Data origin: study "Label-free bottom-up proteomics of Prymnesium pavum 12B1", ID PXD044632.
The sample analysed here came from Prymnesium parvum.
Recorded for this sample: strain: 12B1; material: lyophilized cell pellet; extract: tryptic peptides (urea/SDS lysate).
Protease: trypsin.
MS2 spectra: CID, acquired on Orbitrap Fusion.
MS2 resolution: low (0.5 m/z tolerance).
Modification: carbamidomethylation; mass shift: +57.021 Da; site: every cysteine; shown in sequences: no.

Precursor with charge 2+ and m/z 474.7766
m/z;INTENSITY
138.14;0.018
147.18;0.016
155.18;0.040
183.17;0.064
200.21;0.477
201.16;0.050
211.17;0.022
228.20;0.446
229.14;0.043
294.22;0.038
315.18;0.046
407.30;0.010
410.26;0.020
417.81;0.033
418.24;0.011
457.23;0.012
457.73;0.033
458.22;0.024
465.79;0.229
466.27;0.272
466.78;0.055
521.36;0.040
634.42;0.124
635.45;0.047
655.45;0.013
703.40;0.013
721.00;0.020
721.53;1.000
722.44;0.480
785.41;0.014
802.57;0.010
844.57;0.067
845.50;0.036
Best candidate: NLSLNLFK (0.99)
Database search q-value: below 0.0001
From protein: 60S ribosomal protein L7a (AB1Y20_004130, A0AB34J8A0)
Observed mass: 947.539 Da
Residues whose order the peaks leave open: none
Fragment matches:
ion	m/z
y(1)+	147.18
a(2)+	200.21
b(2)-NH3+	211.17
b(2)+	228.20
y(2)+	294.22
b(3)+	315.18
y(3)+	407.30
b(4)-H2O+	410.26
y(7)++	417.81
parent-H2O++	465.79
y(4)+	521.36
y(5)+	634.42
y(5)+ 13C	635.45
b(6)+	655.45
y(6)-H2O+	703.40
y(6)+	721.53
y(6)+ 13C	722.44
b(7)-NH3+	785.41
b(7)+	802.57